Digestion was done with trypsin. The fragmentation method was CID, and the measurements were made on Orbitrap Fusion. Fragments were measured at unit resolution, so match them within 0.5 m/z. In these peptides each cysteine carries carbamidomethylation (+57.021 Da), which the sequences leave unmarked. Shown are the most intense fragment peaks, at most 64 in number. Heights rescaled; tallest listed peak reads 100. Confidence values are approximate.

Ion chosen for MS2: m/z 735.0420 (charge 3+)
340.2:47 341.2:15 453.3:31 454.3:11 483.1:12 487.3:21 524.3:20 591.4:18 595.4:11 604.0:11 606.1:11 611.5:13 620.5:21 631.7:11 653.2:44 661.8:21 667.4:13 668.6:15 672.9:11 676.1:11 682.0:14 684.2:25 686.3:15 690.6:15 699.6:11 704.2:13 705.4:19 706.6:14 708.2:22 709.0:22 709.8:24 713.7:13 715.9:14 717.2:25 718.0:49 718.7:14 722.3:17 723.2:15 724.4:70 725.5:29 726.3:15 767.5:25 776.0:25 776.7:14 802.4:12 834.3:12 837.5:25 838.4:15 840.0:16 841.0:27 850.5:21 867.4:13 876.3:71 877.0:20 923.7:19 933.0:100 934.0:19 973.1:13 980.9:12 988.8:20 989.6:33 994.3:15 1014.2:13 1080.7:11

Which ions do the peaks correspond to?
876.3 (b16++), 724.4 (y7), 340.2 (y3), 653.2 (y6), 453.3 (y4), 725.5 (y7 M+1), 837.5 (y8), 776.0 (b14++), 524.3 (y5), 705.4 (b6), 838.4 (y8 M+1), 454.3 (y4 M+1)

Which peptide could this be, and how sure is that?
HQTPQLEASDMQLAEAILAH
Certainty: 99%
Not ruled out: nothing close

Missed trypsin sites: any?
There are none.

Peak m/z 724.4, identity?
Assignment for m/z 724.4: y7, i.e. the last 7 residues (AEAILAH), charge 1+.